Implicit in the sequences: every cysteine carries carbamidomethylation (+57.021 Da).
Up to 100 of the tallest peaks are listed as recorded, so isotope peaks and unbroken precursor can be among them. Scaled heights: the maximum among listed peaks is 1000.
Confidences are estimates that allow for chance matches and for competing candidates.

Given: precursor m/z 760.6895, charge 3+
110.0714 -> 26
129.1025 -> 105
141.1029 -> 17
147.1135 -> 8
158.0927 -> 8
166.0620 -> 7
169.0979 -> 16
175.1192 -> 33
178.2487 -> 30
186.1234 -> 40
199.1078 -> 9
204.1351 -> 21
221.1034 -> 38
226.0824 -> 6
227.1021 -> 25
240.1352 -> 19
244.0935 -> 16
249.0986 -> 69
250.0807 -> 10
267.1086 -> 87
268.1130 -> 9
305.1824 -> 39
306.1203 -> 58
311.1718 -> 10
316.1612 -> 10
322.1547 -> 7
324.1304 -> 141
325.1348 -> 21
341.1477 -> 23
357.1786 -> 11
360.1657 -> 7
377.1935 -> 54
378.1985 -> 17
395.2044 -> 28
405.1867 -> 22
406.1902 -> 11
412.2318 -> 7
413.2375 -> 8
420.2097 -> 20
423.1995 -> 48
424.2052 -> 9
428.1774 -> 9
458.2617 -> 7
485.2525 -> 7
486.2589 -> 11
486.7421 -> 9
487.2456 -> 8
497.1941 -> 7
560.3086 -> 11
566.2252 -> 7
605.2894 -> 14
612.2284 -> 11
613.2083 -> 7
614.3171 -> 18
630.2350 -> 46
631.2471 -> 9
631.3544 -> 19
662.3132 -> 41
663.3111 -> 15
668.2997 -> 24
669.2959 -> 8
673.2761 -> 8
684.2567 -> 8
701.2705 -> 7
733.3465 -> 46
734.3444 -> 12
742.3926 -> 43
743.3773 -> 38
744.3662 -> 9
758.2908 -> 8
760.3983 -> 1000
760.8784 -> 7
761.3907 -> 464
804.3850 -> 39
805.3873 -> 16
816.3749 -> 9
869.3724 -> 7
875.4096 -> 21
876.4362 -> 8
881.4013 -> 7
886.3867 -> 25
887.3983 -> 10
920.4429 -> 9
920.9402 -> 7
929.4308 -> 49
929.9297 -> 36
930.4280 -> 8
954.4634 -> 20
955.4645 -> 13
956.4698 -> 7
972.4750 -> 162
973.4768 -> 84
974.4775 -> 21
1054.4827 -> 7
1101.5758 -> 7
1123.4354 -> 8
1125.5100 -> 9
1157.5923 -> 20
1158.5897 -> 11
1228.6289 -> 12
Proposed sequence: EHGVPENSSDAGKPAAAGGQDTGK (0.99)
Theoretical neutral mass: 2279.0414 Da; Precursor error: +2.3 ppm; Intensity explained: 43%; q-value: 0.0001; Observed mass: 2279.047 Da; Residues the ladder does not order: E1-H2, P5-D10, G12-K13, P14-A15, G19-Q20
Marked peaks:
  147.1135 y1
  204.1351 y2
  305.1824 y3
  420.2097 y4
  605.2894 y6
  662.3132 y7
  733.3465 y8
  804.3850 y9
  972.4750 y11
  486.7421 y11²⁺
  1157.5923 y13
  1228.6289 y14
  929.4308 y20²⁺
  267.1086 b2
  324.1304 b3
  423.1995 b4
  129.1025 y1-H2O
  186.1234 y2-H2O
  954.4634 y11-H2O
  249.0986 b2-H2O
  306.1203 b3-H2O
  405.1867 b4-H2O
  395.2044 a4
  141.1029 int. PA-CO
  169.0979 int. PA
  199.1078 int. PE-CO
  226.0824 int. EN-H2O
  227.1021 int. PE
  240.1352 int. PAA
  244.0935 int. EN
  311.1718 int. PAAA
  341.1477 int. PEN
  428.1774 int. PENS
  630.2350 int. PENSSD
  110.0714 immonium H
  268.1130 b2 iso1
  325.1348 b3 iso1
  406.1902 b4-H2O iso1
  424.2052 b4 iso1
  487.2456 y11²⁺ iso1
  663.3111 y7 iso1
  734.3444 y8 iso1
  805.3873 y9 iso1
  929.9297 y20²⁺ iso1
  930.4280 y20²⁺ iso2
  955.4645 y11-H2O iso1
  956.4698 y11-H2O iso2
  973.4768 y11 iso1
  974.4775 y11 iso2
  1158.5897 y13 iso1

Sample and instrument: The specimen is from Moorella thermoacetica ATCC 39073. Proteomics of the Moorella thermoacetica-CdS photosynthetic biohybrid system, aiming to clarify electron transport, CO2 fixation and energy production. Conditions of this sample: strain: ATCC 39073. Digestion: trypsin. Note that the data were acquired on Orbitrap Fusion Lumos with HCD fragmentation.